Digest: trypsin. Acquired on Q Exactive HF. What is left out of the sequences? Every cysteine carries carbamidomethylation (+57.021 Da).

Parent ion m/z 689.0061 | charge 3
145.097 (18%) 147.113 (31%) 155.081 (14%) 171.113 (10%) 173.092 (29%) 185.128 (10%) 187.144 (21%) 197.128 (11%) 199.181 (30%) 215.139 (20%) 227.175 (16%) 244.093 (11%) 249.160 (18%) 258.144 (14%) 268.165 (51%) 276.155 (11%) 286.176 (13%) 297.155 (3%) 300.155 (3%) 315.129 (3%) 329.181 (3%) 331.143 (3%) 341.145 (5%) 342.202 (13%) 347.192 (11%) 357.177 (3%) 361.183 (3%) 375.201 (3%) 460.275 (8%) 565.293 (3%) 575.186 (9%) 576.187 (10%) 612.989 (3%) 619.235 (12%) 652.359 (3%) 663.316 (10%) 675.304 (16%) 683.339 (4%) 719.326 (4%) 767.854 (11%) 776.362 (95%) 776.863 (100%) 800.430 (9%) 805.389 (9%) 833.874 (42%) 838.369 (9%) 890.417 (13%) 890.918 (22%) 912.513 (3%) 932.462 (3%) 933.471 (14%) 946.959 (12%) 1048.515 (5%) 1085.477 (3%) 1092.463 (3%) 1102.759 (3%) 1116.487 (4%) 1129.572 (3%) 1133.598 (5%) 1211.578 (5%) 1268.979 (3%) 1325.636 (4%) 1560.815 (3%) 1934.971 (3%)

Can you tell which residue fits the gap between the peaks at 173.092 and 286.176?
The observed gap, 113.084, agrees with the residue mass of leucine or isoleucine (L/I), 113.084.

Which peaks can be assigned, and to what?
147.113,y1 +K
276.155,y2 +E
347.192,y3 +A
460.275,y4 +L
805.389,y7 +SEE
1048.515,y9 +DK
1211.578,y10 +Y
663.316,y11 2+ +N
776.362,y13 2+ +PE
833.874,y14 2+ +D
890.417,y15 2+ +I
946.959,y16 2+ +L
173.092,b2 +AT
286.176,b3 +L
258.144,y2-H2O
329.181,y3-H2O
719.326,y12-NH3 2+
767.854,y13-NH3 2+
155.081,b2-H2O
268.165,b3-H2O
145.097,a2
185.128,int(LA)
187.144,int(TL-CO)
197.128,int(TL-H2O)
199.181,int(LI-CO)
215.139,int(TL)
227.175,int(LI)
244.093,int(EN)
341.145,int(PEN)
342.202,int(LID)
619.235,int(PENYD)
776.863,y13 2+ isotope
890.918,y15 2+ isotope

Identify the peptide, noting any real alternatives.
  ATLIDPENYDKSEELAEK (99%)

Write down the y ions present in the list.
y1, y2, y3, y4, y7, y9, y10, y11, y13, y14, y15 and y16.

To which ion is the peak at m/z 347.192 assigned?
m/z 347.192 represents y3, namely the last 3 residues (AEK), charge 1+.

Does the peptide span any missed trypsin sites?
1 in total, after K11.

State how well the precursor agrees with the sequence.
The error is +3.2 ppm, given a calculated m/z of 689.0039.